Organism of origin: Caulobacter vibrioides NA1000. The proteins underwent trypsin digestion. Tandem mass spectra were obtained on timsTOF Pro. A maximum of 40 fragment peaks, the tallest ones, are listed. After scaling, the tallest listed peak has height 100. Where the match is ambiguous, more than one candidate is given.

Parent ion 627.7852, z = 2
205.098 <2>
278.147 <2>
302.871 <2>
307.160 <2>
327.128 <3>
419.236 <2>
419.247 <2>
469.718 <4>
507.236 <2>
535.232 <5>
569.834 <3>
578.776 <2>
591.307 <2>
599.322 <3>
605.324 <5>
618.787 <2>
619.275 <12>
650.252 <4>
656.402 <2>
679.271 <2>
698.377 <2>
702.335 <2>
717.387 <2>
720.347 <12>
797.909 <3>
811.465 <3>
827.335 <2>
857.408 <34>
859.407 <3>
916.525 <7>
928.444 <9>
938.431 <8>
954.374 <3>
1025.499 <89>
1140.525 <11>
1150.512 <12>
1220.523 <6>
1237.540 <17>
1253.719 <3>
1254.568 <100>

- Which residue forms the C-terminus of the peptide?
  Arginine, symbol R.

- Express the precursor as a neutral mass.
  Applying (m/z − 1.00728) × 2 yields 1253.556 Da.

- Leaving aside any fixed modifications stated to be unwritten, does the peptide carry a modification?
  No, there is none to report.

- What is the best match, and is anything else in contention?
  NDPAHDWIMR
Match probability: 99%
Alternatives: none in contention

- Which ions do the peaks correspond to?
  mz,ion
327.128,b3
419.247,y3
535.232,b5
605.324,y4
618.787,p-H2O^2+
619.275,p-NH3^2+
650.252,b6
702.335,y5-H2O
720.347,y5
857.408,y6
928.444,y7
1025.499,y8
1140.525,y9
1254.568,p

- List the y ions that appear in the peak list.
  y3, y4, y5, y6, y7, y8 and y9.

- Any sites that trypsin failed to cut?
  No, none.

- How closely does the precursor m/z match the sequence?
  From the calculated m/z, 627.7878, an error of -4.2 ppm follows.